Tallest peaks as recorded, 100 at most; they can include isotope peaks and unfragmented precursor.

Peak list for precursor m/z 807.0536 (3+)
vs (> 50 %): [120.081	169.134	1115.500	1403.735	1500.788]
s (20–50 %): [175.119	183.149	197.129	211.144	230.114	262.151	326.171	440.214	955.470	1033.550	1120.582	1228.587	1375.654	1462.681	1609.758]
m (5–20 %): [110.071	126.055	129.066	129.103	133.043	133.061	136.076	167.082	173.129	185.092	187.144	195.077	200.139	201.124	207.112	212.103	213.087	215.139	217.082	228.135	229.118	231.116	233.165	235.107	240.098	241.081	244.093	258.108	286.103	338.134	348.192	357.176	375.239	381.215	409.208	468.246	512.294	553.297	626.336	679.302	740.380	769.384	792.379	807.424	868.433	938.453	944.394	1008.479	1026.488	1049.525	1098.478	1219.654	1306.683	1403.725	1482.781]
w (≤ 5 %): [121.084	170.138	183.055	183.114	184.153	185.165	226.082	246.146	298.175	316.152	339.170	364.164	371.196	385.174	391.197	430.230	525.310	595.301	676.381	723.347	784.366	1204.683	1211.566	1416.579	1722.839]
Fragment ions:
175.119  y1
262.151  y2
375.239  y3
512.294  y4
626.336  y5
740.380  y6
868.433  y7
955.470  y8
1115.500  y9
1228.587  y10
1375.654  y11
1462.681  y12
1609.758  y13
1722.839  y14
258.108  b2
723.347  y6-NH3
938.453  y8-NH3
1098.478  y9-NH3
1211.566  y10-NH3
240.098  b2-H2O
241.081  b2-NH3
338.134  b3-NH3
679.302  b6-H2O
1026.488  b9-H2O
230.114  a2
326.171  internal-EPV
348.192  internal-LFS
357.176  internal-ENL
440.214  internal-PVEN
553.297  internal-PVENL
110.071  imm. H
120.081  imm. F
133.043  imm. C(cam)
121.084  imm. F isotope
231.116  a2 isotope
Top candidate: QEPVENLFSFIC[Carbamidomethyl]SQNNHISR
Confidence: near certain, 99%
Mods: carbamidomethylation on C12 | Elemental formula: C104H159N31O34S | Backbone bonds with an ion: 15 of 19

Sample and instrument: Species in the dataset: Spodoptera frugiperda and Trichoplusia ni. Sample conditions: strain: Sf21; material: cells; extract: tryptic peptides, high pH reversed-phase prefractionated; method: MaxQuant Andromeda peak list, HCD FTMS. The protease here was trypsin. Note that fragments of known charge are reported as if singly charged.